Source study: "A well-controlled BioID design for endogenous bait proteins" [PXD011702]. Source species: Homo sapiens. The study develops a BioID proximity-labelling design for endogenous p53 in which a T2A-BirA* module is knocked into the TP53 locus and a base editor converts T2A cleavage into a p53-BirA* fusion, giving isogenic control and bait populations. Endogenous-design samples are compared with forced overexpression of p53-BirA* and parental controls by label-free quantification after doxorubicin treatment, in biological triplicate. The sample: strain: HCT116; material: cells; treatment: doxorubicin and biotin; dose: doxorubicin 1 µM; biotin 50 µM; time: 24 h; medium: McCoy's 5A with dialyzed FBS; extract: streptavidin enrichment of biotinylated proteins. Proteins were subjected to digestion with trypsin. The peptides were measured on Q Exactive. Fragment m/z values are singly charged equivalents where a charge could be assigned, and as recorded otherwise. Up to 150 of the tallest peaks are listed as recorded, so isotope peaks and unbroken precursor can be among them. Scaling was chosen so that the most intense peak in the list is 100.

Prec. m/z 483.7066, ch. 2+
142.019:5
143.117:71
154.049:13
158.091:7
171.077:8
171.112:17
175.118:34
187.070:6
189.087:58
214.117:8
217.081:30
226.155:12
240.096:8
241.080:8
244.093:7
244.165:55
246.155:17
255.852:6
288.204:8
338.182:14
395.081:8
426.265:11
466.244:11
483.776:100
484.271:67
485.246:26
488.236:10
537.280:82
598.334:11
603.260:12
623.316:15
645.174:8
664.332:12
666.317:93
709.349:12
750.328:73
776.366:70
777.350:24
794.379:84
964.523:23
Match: SEFDDEPK (prob. 99%)
Precursor error: +0.9 ppm | Share of listed intensity explained: 22% | Backbone bonds with an ion: 4 of 7 | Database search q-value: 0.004 | Protein match: Thyroid hormone receptor-associated protein 3 (THRAP3, Q9Y2W1) | Protein positions: 444-451 | Precursor neutral mass: 965.399 Da | Cleavage: one end was not made by the enzyme | Residues whose order the peaks leave open: S1-E2, D5-E6, P7-K8
Assignments:
- y6, 750.328
- a2, 189.087
- y2, 244.165
- b2, 217.081
- y5, 603.260
- y2-H2O, 226.155
- y4, 488.236